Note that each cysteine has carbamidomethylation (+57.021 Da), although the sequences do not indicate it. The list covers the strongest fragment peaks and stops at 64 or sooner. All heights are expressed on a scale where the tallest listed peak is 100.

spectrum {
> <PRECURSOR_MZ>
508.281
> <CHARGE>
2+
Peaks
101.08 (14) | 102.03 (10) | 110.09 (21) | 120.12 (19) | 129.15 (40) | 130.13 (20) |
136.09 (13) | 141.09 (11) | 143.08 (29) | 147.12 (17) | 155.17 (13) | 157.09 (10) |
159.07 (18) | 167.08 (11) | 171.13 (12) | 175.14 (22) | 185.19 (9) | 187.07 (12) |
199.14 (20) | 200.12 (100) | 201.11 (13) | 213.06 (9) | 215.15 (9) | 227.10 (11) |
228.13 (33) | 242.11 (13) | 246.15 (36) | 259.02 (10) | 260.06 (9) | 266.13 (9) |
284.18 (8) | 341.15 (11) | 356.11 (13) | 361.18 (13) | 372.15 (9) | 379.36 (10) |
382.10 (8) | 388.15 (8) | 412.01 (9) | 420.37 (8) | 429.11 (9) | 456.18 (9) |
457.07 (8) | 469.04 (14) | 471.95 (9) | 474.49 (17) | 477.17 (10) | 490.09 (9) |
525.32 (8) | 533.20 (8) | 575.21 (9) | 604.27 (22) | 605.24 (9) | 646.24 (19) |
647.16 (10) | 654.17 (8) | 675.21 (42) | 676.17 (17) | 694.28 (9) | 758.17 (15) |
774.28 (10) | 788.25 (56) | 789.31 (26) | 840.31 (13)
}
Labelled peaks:
  101.08 a_2
  129.15 b_2
  157.09 y_1-H2O
  175.14 y_1
  228.13 y_2-H2O
  242.11 b_3
  246.15 y_2
  361.18 y_3
  575.21 y_5
  646.24 y_6
  647.16 y_6+i
  774.28 y_7
Ranked matches:
  AGIQATLN[Deamidated]AR: 99%
Modified residues: deamidation on N8 | Molecular formula: C42H74N14O15 | Calculated monoisotopic mass: 1014.5458 Da | Share of listed intensity explained: 22% | Bonds covered: 7 of 9 | Residues the ladder does not order: A1-G2, T6-L7

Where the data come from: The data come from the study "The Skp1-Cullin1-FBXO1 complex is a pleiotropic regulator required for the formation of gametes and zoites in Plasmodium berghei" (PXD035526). The analysed material came from Plasmodium berghei anka. The study examines the role of the SKP1/Cullin1/FBXO1 E3 ubiquitin ligase complex across Plasmodium berghei development. These runs are anti-HA co-immunoprecipitations of HA-tagged complex components (for example RBX1, SKP1, FBXO1, FBXL2, CDPK1) from purified gametocytes or ookinetes, compared with untagged wild-type controls, to identify interacting proteins. Sample details: strain: ANKA; extract: anti-HA co-immunoprecipitation. Expect fragment mass errors of up to 0.5 m/z.